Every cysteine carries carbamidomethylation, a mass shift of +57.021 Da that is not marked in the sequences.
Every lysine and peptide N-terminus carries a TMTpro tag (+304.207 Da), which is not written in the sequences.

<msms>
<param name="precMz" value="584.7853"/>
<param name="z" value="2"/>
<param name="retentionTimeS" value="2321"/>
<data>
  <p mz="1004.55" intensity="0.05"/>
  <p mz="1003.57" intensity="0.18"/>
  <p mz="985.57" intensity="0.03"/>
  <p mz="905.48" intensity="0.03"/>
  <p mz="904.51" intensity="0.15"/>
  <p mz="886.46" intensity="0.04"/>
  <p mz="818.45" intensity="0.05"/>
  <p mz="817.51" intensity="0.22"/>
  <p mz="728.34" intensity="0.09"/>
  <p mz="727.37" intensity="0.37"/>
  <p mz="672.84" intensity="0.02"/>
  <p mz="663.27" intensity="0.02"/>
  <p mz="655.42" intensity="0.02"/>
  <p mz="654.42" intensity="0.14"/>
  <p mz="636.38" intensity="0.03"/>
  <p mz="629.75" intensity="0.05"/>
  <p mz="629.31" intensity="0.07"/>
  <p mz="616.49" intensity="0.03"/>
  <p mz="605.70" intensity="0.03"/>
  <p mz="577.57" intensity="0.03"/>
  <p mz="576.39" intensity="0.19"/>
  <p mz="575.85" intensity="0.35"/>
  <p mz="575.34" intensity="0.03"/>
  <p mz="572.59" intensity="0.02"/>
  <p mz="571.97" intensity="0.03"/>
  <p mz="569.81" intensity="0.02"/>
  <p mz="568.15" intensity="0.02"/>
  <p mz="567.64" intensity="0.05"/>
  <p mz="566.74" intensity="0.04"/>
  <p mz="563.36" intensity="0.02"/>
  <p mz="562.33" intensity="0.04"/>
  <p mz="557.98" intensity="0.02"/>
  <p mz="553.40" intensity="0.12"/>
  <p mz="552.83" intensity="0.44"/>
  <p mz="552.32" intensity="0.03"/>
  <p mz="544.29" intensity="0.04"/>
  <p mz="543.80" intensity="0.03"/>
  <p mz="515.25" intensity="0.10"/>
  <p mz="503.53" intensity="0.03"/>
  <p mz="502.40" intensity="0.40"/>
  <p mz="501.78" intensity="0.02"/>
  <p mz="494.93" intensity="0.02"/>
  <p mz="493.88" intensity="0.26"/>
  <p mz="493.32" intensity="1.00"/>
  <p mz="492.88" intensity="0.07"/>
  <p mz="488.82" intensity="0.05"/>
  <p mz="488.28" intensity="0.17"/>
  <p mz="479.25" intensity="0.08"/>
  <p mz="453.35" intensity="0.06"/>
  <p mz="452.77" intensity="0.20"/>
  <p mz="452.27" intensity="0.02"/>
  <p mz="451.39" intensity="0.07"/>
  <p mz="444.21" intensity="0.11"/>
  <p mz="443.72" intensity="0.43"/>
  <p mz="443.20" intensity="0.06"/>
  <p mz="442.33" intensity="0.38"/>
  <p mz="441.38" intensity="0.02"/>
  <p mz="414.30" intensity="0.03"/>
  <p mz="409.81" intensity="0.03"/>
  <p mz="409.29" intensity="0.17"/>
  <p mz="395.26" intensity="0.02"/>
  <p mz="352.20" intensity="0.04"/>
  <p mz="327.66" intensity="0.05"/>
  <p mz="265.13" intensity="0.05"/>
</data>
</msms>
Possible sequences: {"HPDYSVM(ox)": "high, 99%"}
Calculated monoisotopic mass: 1167.5555 Da; Precursor error: +0.5 ppm; Intensity explained: 45%; Backbone bonds with an ion: 5 of 6; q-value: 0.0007; Observed mass: 1167.556 Da
Fragment assignments: {"y2": 265.13, "y3": 352.20, "b4 2+": 409.29, "a1": 414.30, "b1": 442.33, "b1 isotope": 443.20, "b5 2+": 452.77, "b6 2+": 502.40, "y4": 515.25, "precursor-H2O 2+": 575.85, "b3-H2O": 636.38, "b3": 654.42, "b3 isotope": 655.42, "y6": 727.37, "y6 isotope": 728.34, "b4": 817.51, "b4 isotope": 818.45, "b5-H2O": 886.46, "b5": 904.51, "b5 isotope": 905.48, "b6-H2O": 985.57, "b6": 1003.57, "b6 isotope": 1004.55}

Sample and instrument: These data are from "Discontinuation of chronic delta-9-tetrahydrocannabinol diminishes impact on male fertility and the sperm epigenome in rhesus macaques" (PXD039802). Organism(s): Macaca mulatta. The digestion used trypsin. Mass spectrometer: Orbitrap Fusion. Low-resolution MS/MS; allow 0.5 m/z on fragment masses.